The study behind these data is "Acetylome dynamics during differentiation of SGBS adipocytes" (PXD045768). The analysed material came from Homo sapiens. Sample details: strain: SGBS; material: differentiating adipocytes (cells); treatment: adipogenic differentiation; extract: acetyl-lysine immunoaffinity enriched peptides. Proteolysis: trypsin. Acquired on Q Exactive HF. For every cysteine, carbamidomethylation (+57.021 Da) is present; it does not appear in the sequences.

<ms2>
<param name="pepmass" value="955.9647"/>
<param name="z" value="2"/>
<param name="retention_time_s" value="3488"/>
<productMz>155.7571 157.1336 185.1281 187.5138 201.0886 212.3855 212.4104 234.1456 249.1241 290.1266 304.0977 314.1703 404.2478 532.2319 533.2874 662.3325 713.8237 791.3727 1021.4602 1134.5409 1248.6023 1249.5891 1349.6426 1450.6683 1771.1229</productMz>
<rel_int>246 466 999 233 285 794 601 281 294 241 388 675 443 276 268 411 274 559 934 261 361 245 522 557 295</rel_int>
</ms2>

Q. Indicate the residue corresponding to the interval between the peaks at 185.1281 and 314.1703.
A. Spacing 129.0422 -> glutamate (E), residue mass 129.0426.

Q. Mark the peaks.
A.
  234.15 y2
  404.25 y3
  533.29 y4
  662.33 y5
  791.37 y6
  1021.46 y8
  1134.54 y9
  1248.60 y10
  1349.64 y11
  1450.67 y12
  185.13 b2
  314.17 b3
  1249.59 b11
  157.13 a2
  249.12 FT internal

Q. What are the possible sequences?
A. IAEFTTNLTEEEEK[+42.0106]SK, almost certain, 99%